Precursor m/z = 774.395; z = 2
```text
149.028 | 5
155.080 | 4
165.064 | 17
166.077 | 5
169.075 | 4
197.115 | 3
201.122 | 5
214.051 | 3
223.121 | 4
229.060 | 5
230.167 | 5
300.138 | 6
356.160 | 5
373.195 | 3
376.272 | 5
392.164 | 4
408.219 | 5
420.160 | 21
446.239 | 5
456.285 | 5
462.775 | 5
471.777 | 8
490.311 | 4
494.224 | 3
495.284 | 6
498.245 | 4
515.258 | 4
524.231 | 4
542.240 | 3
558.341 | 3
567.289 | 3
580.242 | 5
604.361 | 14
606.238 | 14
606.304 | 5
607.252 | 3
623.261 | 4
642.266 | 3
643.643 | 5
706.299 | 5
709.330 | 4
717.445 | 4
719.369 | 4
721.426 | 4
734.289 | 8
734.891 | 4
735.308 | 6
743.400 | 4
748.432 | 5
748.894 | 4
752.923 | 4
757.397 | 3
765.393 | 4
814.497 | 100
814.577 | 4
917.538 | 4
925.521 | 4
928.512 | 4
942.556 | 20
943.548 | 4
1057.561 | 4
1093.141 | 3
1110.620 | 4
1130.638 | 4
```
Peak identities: 376.272 y1 +K[TMT6plex], 490.311 y2 +N, 604.361 y3 +N, 717.445 y4 +I, 814.497 y5 +P, 942.556 y6 +Q, 471.777 y6 2+, 420.160 b3 +[Acetyl]-M[Oxidation]MV, 606.238 b4 +W, 734.289 b5 +Q, 925.521 y6-NH3, 356.160 b3-CH4SO, 542.240 b4-CH4SO, 392.164 a3, 706.299 a5, 765.393 prec-H2O 2+
Top candidate: [Acetyl]-M[Oxidation]MVWQPINNK[TMT6plex] (0.55) or [Acetyl]-MM[Oxidation]VWQPINNK[TMT6plex] (0.45)
The fragments leave the site open.
Neutral mass: 1546.775 Da

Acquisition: Enzyme: trypsin.